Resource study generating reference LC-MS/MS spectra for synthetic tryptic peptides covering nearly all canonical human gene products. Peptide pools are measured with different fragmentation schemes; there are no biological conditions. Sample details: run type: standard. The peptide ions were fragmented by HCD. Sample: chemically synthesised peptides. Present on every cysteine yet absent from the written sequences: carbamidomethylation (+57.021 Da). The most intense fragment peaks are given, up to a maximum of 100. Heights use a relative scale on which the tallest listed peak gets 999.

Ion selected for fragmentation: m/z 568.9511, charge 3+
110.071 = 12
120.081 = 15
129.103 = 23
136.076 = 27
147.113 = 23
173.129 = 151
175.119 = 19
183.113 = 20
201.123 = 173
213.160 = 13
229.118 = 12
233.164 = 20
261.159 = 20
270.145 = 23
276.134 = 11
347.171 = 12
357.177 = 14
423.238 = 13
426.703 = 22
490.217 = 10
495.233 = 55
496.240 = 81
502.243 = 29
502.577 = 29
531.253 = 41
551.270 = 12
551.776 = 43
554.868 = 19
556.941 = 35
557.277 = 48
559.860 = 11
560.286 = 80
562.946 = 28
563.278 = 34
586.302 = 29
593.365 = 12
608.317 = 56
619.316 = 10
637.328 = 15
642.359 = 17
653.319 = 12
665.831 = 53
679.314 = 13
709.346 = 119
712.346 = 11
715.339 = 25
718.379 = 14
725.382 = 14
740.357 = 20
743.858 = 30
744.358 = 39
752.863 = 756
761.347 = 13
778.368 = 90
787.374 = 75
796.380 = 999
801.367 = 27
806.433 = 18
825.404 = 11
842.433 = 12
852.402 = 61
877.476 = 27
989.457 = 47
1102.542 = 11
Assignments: 110.07 [imm(H)] | 120.08 [imm(F)] | 136.08 [imm(Y)] | 173.13 [a2] | 175.12 [y1] | 183.11 [b2-H2O] | 201.12 [b2] | 229.12 [int(DL)] | 270.15 [b3-H2O] | 357.18 [b4-H2O] | 423.24 [y3] | 426.70 [y6++] | 490.22 [b5] | 495.23 [y7++] | 502.24 [y12+++] | 502.58 [y12+++ isotope] | 531.25 [y13+++] | 551.27 [b10-H2O++] | 551.78 [y8++] | 562.95 [p-H2O+++] | 563.28 [p-NH3+++] | 586.30 [y4] | 608.32 [y9++] | 665.83 [y10++] | 709.35 [y11++] | 715.34 [y5] | 743.86 [y12-H2O++] | 744.36 [y12-H2O++ isotope] | 752.86 [y12++] | 787.37 [y13-H2O++] | 796.38 [y13++] | 852.40 [y6] | 989.46 [y7] | 1102.54 [y8]
Proposed peptide: ISSSDLLHHEYFTR
How sure: near certain
Close rivals: none
Molecular formula: C76H113N21O24 | Calculated mass: 1703.8267 Da | Precursor error: +2.8 ppm | Backbone bonds with an ion: 12 of 13 | Measured neutral mass: 1703.831 Da | Stretches of unproven order: F12-T13